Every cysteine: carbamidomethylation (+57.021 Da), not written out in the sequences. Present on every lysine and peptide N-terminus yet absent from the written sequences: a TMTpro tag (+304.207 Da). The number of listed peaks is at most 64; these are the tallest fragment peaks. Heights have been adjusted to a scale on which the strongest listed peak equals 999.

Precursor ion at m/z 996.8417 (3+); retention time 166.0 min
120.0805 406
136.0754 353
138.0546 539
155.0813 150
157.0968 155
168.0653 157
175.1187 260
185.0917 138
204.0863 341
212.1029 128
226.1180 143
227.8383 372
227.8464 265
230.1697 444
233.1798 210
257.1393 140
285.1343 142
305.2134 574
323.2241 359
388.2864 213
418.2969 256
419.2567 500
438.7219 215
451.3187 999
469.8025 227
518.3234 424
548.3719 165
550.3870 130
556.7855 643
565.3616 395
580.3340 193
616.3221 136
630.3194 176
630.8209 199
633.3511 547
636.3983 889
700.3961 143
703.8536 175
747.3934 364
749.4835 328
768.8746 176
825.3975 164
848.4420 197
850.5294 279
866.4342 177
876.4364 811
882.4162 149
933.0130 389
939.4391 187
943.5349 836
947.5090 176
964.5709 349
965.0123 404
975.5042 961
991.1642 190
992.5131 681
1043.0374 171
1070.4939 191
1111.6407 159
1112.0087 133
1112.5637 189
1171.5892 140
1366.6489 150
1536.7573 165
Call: NVN(deam)NEVHFFENNNFNTIANK
Confidence in the match: 0.98
PTMs: deamidation on N3
Monoisotopic mass: 2987.5023 Da
Precursor mass error: +0.3 ppm
Bonds covered: 18 of 19
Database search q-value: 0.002
Order not shown by the fragments: E10-N11
Ion assignments: imm F at 120.0805; internal HF-CO at 257.1393; internal HF at 285.1343; cleaved tag at 305.2134; b1 at 419.2567; y1 at 451.3187; b2 at 518.3234; b7++ at 556.7855; y2 at 565.3616; b3-NH3 at 616.3221; b8++ at 630.3194; b8++ iso1 at 630.8209; b3 at 633.3511; y3 at 636.3983; b9++ at 703.8536; b4 at 747.3934; y4 at 749.4835; b11++ at 825.3975; a5 at 848.4420; y5 at 850.5294; b5 at 876.4364; b12++ at 882.4162; b13++ at 939.4391; a6 at 947.5090; y6 at 964.5709; b6 at 975.5042; precursor-NH3+++ at 991.1642; y7 at 1111.6407; b16-NH3++ at 1112.0087; b7 at 1112.5637

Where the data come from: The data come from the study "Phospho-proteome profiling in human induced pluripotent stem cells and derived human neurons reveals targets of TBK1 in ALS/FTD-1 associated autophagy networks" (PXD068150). Organism: Homo sapiens. Conditions of this sample: method: TMTpro 18-plex, Orbitrap HCD MS2. Digestion of the proteins employed trypsin. Spectra were acquired by HCD fragmentation.